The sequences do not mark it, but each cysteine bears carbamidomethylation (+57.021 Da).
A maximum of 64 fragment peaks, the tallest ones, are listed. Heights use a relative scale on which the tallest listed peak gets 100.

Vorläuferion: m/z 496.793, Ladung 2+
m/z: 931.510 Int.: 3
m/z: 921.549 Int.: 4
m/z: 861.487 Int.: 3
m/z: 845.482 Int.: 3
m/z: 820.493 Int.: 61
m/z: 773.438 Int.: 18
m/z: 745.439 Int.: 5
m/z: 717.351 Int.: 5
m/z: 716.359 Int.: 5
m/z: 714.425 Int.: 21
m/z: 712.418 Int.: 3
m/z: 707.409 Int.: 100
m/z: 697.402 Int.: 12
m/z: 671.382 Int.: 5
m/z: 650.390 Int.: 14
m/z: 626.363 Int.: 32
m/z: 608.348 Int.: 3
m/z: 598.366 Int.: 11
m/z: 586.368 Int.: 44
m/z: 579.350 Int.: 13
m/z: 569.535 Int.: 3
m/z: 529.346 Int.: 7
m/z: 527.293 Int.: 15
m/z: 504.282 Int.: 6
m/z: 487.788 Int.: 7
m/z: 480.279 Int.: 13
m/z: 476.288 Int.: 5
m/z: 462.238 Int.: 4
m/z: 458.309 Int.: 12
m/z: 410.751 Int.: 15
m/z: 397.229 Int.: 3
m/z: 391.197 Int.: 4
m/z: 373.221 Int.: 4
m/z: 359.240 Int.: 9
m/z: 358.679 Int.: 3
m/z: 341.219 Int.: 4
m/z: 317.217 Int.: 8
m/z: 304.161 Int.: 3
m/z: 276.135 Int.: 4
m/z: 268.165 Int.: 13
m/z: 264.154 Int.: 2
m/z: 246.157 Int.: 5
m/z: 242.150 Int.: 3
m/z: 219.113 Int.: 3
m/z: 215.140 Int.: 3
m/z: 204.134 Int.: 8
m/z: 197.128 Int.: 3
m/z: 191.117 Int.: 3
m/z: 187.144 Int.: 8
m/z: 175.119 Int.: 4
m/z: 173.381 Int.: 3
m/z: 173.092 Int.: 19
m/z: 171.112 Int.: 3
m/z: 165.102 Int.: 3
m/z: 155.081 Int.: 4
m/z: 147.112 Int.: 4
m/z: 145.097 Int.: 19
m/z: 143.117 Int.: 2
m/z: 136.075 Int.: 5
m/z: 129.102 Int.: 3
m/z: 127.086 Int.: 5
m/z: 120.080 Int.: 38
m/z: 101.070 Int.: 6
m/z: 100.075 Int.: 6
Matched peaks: y1-H2O = 129.102, immonium Y = 136.075, internal LG-CO = 143.117, a2 = 145.097, y1 = 147.112, b2-H2O = 155.081, internal LG = 171.112, b2 = 173.092, internal TL-CO = 187.144, internal TL-H2O = 197.128, y2 = 204.134, internal TL = 215.140, internal LGA = 242.150, b3-H2O = 268.165, y3 = 317.217, internal LGAV = 341.219, internal GAVY = 391.197, y8²⁺ = 410.751, y4 = 480.279, precursor-H2O²⁺ = 487.788, y5 = 579.350, y6 = 650.390, y7 = 707.409, y8 = 820.493, y9 = 921.549
ID: ATLGAVYLGK - 0.99
Explained intensity: 51%; Cleavages seen: 9 of 9; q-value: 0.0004; Protein match: Polyribonucleotide nucleotidyltransferase (pnp, A0A0D8FYI0); Protein's organism: Ferrimicrobium acidiphilum; Order not shown by the fragments: none

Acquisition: Origin (species): Ferrimicrobium acidiphilum DSM 19497. Sample conditions: strain: DSM 19497; material: cells. Proteolytic enzyme: trypsin. Acquired on Orbitrap Fusion with HCD.